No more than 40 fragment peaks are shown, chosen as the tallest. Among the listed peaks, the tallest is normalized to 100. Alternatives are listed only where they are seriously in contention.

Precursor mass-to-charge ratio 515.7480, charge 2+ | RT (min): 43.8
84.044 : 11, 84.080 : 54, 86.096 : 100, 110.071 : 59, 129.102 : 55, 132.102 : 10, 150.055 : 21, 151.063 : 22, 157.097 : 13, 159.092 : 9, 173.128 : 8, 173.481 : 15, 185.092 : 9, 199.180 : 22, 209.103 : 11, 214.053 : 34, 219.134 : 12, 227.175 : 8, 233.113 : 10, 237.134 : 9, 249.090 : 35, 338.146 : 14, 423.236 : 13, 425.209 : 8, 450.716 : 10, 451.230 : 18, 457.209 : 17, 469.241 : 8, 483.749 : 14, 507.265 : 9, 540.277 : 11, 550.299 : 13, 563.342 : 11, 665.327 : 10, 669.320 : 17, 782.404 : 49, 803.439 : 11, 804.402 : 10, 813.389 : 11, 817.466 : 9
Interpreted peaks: 84.044: immonium E-H2O, 86.096: immonium L/I, 110.071: immonium H, 185.092: b2-CH4SO, 209.103: internal AH, 233.113: y2, 237.134: internal HV, 249.090: b2, 338.146: internal EAH, 451.230: y4-H2O, 457.209: b8^2, 469.241: y4, 483.749: prec-CH4SO^2, 540.277: y5, 669.320: y6, 782.404: y7
Candidate: TM[+15.9949]IEAHVDV
Conf.: firm
Chemical formula: C43H71N11O16S
Bonds covered: 6 of 8
Protein match: Small ribosomal subunit protein eS1 (RPS3A, P61247)
Residues: 119-127
Organism: Homo sapiens
Precursor neutral mass: 1029.481 Da

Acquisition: Sample origin: Homo sapiens. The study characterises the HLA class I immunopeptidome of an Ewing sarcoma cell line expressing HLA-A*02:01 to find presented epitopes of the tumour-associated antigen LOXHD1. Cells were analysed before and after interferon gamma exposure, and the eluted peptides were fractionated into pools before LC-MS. Experimental condition: run type: fraction series; strain: SK-N-MC expressing HLA-A*02:01; material: cells; health: Ewing sarcoma; treatment: interferon gamma; dose: 100 IU/mL; time: 24 h; extract: HLA class I peptides (bb7.2 immunoprecipitation); fraction: 7. A protease was not used on the sample before the peptides were measured. Precursors were fragmented using HCD; instrument: Orbitrap Fusion.